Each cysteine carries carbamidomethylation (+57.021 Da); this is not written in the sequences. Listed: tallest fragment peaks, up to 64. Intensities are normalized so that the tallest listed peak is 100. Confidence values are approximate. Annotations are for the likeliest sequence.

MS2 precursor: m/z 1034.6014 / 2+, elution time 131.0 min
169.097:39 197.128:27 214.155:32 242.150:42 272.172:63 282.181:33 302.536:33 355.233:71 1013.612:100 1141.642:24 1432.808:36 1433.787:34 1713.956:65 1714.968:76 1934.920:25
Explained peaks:
y2 +PR	272.17
y9	1013.61
y16	1713.96
b2 +QL	242.15
b3 +L	355.23
a2	214.16
PA internal	169.10
VP internal	197.13
LPA internal	282.18
y16 iso1	1714.97
Peptide: QLLPALGSFQPTFLLAVPR (prob. 90%)
PTMs: none; Error: +0.1 ppm; Matched intensity: 78%; Cleavages seen: 4 of 18; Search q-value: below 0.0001; Neutral mass: 2067.188 Da

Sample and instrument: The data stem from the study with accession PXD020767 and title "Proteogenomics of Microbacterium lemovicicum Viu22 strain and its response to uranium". Taxon: Microbacterium sp. LEw-1055. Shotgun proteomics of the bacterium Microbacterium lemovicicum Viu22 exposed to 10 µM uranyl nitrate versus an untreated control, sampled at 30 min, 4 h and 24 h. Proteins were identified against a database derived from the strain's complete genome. Sample conditions: strain: Viu22. Peptides were produced with trypsin as the protease. What were the spectra measured on? Q Exactive HF.